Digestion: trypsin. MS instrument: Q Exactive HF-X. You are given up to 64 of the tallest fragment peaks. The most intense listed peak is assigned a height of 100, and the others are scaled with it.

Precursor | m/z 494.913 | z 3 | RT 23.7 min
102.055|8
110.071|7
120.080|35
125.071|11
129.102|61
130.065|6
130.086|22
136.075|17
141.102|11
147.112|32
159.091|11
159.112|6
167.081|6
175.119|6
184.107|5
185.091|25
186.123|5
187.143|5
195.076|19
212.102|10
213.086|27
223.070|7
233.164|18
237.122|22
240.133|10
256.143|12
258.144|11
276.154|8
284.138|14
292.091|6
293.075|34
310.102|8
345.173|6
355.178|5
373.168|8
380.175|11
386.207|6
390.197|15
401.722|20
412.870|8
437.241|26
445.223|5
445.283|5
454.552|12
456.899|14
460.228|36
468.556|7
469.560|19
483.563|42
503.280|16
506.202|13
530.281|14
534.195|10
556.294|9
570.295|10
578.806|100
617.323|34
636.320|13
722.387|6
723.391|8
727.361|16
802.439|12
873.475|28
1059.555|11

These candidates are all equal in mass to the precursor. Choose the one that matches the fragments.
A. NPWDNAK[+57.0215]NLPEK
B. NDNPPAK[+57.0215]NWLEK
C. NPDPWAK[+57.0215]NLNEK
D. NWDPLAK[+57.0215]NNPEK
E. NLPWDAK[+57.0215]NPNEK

Candidate C, NPDPWAK[+57.0215]NLNEK.

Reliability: 0.90
Annotation: y9++ = 578.806 | y1-H2O = 129.102 | y5 = 617.323 | y1 = 147.112 | y7 = 873.475 | internal-PD = 213.086 | y7++ = 437.241 | internal-PD-CO = 185.091 | y1-NH3 = 130.086 | y6++ = 401.722 | b2-NH3 = 195.076 | y4 = 503.280 | y3 = 390.197 | internal-PW = 284.138 | y11+++ = 456.899 | y8++ = 530.281 | y10++ = 636.320 | internal-PW-CO = 256.143 | y6 = 802.439 | immonium W = 159.091 | y8 = 1059.555 | y2-H2O = 258.144 | b2 = 212.102 | y9-NH3++ = 570.295 | b3-NH3 = 310.102 | y3-NH3 = 373.168 | y2 = 276.154 | immonium E = 102.055 | y9+++ = 386.207 | a2 = 184.107